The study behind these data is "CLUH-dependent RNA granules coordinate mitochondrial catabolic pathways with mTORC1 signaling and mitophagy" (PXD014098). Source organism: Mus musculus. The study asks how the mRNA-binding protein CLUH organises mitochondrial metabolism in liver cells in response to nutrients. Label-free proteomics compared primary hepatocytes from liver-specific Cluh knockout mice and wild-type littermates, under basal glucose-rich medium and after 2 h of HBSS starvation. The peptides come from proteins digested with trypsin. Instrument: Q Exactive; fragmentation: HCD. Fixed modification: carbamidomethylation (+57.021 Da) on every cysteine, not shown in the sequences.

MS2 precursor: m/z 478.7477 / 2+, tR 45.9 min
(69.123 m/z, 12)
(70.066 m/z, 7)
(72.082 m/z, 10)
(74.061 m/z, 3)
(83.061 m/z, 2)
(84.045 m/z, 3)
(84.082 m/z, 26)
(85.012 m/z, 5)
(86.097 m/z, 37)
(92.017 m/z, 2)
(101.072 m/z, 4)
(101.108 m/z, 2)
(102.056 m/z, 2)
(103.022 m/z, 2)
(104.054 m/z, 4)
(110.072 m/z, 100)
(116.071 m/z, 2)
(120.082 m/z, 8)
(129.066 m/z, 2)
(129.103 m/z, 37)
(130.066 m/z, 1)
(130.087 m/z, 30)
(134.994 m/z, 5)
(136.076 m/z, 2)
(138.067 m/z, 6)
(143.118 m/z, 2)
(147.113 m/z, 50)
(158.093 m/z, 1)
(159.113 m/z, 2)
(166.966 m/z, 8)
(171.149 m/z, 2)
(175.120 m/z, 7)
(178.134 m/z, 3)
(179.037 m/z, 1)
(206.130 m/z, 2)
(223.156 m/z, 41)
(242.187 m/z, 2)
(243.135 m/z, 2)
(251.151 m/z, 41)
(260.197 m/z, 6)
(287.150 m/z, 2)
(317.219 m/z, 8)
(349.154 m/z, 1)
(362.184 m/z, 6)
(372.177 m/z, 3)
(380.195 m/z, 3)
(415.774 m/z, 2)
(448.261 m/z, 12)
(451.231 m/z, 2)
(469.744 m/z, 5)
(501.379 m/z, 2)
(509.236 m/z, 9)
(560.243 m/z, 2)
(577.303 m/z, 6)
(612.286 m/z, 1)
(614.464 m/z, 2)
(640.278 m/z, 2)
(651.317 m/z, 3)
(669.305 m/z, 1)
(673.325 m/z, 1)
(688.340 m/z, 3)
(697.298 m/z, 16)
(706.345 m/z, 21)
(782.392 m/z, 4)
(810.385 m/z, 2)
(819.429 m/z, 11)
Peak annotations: 110.072 = immonium H, 147.113 = y1, 223.156 = a2, 251.151 = b2, 129.103 = y1-18, 86.097 = immonium L/I, 130.087 = y1-17, 84.082 = immonium K-17, 706.345 = y6, 697.298 = b6, 448.261 = y4, 819.429 = y7, 509.236 = b4, 317.219 = y3, 260.197 = y2, 362.184 = b3-18, 577.303 = y5, 469.744 = prec-18^2, 104.054 = immonium M, 782.392 = a7, 380.195 = b3, 84.045 = immonium E-18, 688.340 = y6-18, 372.177 = int(LQ[Deamidated]E), 242.187 = y2-18, 102.056 = immonium E, 243.135 = int(LQ[Deamidated]), 810.385 = b7, 640.278 = b5, 101.108 = immonium K, 612.286 = a5, 669.305 = a6, 349.154 = b6^2
Likeliest peptide: HLQ[Deamidated]EMGLK
Confidence: 0.99
Modified residues: deamidation on Q3
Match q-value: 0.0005
Source protein: Alanine--glyoxylate aminotransferase (Agxt, O35423)
Residues: 323-330
Taxon: Mus musculus
Observed mass: 955.481 Da
Order not shown by the fragments: none